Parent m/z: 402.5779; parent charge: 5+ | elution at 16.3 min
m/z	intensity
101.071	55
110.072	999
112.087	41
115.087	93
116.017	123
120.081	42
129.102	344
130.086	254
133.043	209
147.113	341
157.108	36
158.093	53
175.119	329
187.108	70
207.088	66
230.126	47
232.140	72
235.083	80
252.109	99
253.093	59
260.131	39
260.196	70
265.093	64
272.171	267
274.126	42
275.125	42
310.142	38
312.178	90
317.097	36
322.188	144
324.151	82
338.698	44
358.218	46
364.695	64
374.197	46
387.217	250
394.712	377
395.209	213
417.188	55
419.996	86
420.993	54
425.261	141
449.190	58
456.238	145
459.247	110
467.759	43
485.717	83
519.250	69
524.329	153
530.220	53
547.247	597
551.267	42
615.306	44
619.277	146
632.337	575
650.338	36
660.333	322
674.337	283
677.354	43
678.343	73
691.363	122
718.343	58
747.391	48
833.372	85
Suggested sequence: NHHQHQDAAHDVC[Carbamidomethyl]HFR
P(correct): 0.99
PTMs: carbamidomethylation on C13
Formula: C83H117N33O25S
Bonds covered: 9 of 15
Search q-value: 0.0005
Observed mass: 2007.853 Da
Stretches of unproven order: N1-H2, H3-D7
Peak identities:
y1	175.12
y2	322.19
y3	459.25
y3++	230.13
y4	619.28
y4++	310.14
y5	718.34
y6	833.37
y6++	417.19
y7++	485.72
y7+++	324.15
b2	252.11
b7++	449.19
y1-H2O	157.11
y1-NH3	158.09
b2-NH3	235.08
imm. Q	101.07
imm. H	110.07
imm. R-NH3	112.09
imm. F	120.08
imm. C(cam)	133.04

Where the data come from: Digestion enzyme: trypsin. MS2 spectra: HCD, acquired on Q Exactive HF.